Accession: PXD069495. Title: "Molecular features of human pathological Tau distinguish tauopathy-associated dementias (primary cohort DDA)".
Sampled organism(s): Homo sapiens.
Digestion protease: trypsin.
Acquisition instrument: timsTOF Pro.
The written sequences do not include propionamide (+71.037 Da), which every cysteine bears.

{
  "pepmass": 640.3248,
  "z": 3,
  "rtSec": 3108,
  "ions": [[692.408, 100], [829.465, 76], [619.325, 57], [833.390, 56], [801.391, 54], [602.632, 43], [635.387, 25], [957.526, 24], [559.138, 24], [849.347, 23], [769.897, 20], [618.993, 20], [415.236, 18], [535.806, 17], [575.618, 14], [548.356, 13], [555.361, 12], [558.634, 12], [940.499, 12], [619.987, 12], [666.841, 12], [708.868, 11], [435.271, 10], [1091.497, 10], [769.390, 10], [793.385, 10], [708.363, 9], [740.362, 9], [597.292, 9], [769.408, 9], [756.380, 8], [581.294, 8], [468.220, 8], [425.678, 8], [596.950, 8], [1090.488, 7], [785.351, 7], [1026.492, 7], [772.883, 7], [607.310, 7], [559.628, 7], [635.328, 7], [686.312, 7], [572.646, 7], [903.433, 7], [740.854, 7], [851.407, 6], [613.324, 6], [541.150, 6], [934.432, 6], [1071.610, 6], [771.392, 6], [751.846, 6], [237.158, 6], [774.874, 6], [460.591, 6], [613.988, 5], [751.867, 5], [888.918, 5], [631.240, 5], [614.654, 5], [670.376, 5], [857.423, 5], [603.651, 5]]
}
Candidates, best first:
1. [+27.9949]-LKGEMM[+15.9949]DLQHGSLFLR	more likely than not, 80%
2. LK[+27.9949]GEMM[+15.9949]DLQHGSLFLR	less likely, 5%
3. something else	less likely, 15%
The fragments leave the site open.
Source protein: L-lactate dehydrogenase A chain (LDHA, P00338) | Location: 58-73 | Taxon: Homo sapiens
Fragment ions (best match):
435.271,y3 +FLR
548.356,y4 +L
635.387,y5 +S
692.408,y6 +G
829.465,y7 +H
415.236,y7++
957.526,y8 +Q
535.806,y9++ +L
666.841,y11++ +M[+15.9949]D
849.347,b7
1090.488,b9 +LQ
686.312,b12++ +HGS
940.499,y8-NH3
785.351,b7-CH4SO
1026.492,b9-CH4SO
618.993,prec-CH4SO+++